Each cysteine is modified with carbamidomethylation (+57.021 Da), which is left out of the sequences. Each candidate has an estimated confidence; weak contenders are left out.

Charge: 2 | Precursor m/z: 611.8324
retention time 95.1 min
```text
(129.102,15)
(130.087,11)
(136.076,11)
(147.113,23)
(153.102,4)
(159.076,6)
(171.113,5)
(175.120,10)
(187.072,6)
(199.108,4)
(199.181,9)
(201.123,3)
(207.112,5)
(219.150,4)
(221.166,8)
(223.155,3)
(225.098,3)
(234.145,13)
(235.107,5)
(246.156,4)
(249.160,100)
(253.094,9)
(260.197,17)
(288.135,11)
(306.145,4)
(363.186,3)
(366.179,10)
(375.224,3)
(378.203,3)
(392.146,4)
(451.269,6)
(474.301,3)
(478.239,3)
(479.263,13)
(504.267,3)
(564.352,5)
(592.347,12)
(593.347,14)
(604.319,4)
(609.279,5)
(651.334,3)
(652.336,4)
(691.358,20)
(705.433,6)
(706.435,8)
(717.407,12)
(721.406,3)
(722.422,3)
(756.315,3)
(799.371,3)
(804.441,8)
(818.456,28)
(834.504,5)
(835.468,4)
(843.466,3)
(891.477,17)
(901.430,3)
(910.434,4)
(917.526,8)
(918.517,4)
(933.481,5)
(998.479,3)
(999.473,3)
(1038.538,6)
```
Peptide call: ASFVTGWSVIR
Conf.: almost certain
Next best: none found
Modifications: none
Backbone bonds with an ion: 6 of 10
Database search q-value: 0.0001
From protein: Uncharacterized protein (A0A8R1WMS6)
Residues: 315-325
Precursor neutral mass: 1221.650 Da
Ion assignments: 175.120 = y1, 474.301 = y4, 717.407 = y6, 818.456 = y7, 917.526 = y8, 159.076 = b2, 306.145 = b3, 288.135 = b3-H2O
Apparently also in the isolation window: LLDHILQPTM[Oxidation]FEDIK, charge 3, m/z 610.32; its peaks: 147.113 = y1, 260.197 = y2, 375.224 = y3, 479.263 = b4, 504.267 = y4, 592.347 = b5, 651.334 = y5, 705.433 = b6

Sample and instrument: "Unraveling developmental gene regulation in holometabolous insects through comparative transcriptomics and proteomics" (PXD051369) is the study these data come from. Material from Bombyx mori was analysed. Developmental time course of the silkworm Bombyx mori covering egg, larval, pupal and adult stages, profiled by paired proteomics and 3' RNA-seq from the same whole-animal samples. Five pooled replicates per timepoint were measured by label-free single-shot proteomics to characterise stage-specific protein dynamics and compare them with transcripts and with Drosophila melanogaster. Sample conditions: material: whole animal; time: pupa, day 3 post-pupation; stage: pupa. Proteins were subjected to digestion with trypsin. Run on Orbitrap Exploris 480, fragmented with HCD.